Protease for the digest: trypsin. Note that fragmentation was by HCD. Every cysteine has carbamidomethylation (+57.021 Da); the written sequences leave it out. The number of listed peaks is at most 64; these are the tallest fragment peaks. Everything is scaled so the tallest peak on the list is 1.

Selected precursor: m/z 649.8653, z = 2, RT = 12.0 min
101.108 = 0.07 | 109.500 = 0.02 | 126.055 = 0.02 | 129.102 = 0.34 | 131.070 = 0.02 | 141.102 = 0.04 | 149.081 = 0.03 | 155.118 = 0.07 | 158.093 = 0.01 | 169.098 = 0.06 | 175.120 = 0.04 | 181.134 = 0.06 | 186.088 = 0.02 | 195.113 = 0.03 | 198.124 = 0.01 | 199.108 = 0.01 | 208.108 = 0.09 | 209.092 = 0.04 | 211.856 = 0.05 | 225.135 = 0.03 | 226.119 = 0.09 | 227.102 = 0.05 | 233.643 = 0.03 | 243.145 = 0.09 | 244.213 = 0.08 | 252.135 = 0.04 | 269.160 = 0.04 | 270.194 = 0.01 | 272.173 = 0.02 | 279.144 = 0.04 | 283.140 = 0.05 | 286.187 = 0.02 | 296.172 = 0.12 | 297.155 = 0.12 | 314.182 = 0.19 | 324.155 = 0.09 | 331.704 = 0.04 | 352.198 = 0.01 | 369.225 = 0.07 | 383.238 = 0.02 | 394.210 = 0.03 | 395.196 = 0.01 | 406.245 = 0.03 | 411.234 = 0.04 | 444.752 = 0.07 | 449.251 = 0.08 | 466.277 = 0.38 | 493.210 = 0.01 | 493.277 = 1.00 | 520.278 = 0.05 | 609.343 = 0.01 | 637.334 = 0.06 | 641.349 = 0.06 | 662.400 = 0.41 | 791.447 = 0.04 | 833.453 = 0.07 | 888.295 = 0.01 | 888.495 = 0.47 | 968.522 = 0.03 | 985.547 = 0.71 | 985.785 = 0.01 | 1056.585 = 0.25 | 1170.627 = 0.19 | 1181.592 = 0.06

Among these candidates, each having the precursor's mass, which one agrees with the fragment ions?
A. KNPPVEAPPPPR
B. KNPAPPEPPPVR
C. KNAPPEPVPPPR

Option C.

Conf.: firm
Annotated peaks: a1+ = 101.108 | AP-CO internal = 141.102 | y1-NH3+ = 158.093 | AP internal = 169.098 | y1+ = 175.120 | NA internal = 186.088 | PP internal = 195.113 | PE-CO internal = 199.108 | PE-H2O internal = 209.092 | b2-H2O+ = 225.135 | b2-NH3+ = 226.119 | PE internal = 227.102 | b2+ = 243.145 | y2+ = 272.173 | NAP internal = 283.140 | a3+ = 286.187 | b3-H2O+ = 296.172 | b3-NH3+ = 297.155 | b3+ = 314.182 | PPE internal = 324.155 | y6++ = 331.704 | y3-NH3+ = 352.198 | y3+ = 369.225 | a4+ = 383.238 | b4-NH3+ = 394.210 | APPE internal = 395.196 | b4+ = 411.234 | y8++ = 444.752 | y4-NH3+ = 449.251 | y4+ = 466.277 | y9++ = 493.277 | y10-NH3++ = 520.278 | b6+ = 637.334 | precursor-NH3++ = 641.349 | y6+ = 662.400 | y7+ = 791.447 | b8+ = 833.453 | y8+ = 888.495 | y9-NH3+ = 968.522 | y9+ = 985.547 | y10+ = 1056.585 | y11+ = 1170.627